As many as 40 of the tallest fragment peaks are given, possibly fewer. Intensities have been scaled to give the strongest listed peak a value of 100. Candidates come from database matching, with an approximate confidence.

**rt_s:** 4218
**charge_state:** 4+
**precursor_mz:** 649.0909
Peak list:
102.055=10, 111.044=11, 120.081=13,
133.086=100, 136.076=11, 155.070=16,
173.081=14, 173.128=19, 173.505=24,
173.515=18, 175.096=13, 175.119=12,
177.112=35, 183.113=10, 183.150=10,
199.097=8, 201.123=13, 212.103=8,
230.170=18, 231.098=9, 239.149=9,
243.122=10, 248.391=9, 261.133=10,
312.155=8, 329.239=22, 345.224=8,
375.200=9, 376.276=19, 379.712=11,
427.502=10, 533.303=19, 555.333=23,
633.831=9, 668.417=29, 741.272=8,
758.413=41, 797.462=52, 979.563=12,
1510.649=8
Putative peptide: [TMT6plex]-VPEIEVTVEGPNNNNPQTSAVR
Match confidence: 90%
Modified residues: a TMT 6/10/11-plex tag on the N-terminus
Chemical formula: C107[13C]4H182N31[15N]O39
Explained intensity: 37%
Taxon: Homo sapiens
Fragment assignments:
Imm-E 102.055
y1 175.119
intact tag 230.170
b1 329.239
y3 345.224
y7 2+ 379.712
y5 533.303
b3 555.333
b4 668.417
y7 758.413
b5 797.462
b7-H2O 979.563

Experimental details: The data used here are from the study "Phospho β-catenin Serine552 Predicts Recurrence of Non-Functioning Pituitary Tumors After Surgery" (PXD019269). The analysed material came from Homo sapiens. Sample details: material: pituitary tumour tissue; clinical group: non-functioning pituitary tumour; extract: TiO2 phosphopeptide enrichment; tmt channels: non-invasive/non-recurrent (126), invasive (127, 129), recurrent (130); fraction: bRPLC fraction 2. Proteins were cut into peptides with trypsin. Peptides were fragmented with HCD and the spectra were recorded on LTQ Orbitrap.